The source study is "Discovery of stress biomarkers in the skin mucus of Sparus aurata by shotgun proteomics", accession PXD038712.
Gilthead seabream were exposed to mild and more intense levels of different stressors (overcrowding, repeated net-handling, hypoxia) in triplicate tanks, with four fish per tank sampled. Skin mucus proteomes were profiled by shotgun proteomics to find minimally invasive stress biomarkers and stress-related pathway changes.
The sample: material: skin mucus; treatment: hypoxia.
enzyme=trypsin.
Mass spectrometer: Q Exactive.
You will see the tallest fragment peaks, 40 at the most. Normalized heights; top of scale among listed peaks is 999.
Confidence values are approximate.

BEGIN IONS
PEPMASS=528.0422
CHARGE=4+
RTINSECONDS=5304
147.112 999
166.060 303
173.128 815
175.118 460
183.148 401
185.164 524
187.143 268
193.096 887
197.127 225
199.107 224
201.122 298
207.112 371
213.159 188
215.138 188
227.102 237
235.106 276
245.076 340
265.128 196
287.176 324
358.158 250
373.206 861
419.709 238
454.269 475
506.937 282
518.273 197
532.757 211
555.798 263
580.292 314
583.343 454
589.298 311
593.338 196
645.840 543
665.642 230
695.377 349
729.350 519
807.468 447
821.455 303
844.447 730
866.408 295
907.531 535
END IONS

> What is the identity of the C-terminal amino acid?
The residue is lysine (K).

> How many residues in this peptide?
18 residues.

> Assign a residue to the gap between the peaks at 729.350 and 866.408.
The observed gap, 137.058, agrees with the residue mass of histidine (H), 137.059.

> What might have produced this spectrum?
SRLEENHPTLIVHPLPEK (confidence 0.99)

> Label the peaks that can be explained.
y1 147.112; y3 373.206; b9^2+ 532.757; b10-18^2+ 580.292; y5 583.343; b10^2+ 589.298; b11^2+ 645.840; b12^2+ 695.377; b6 729.350; b7 866.408

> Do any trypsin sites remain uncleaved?
1 missed, following R2.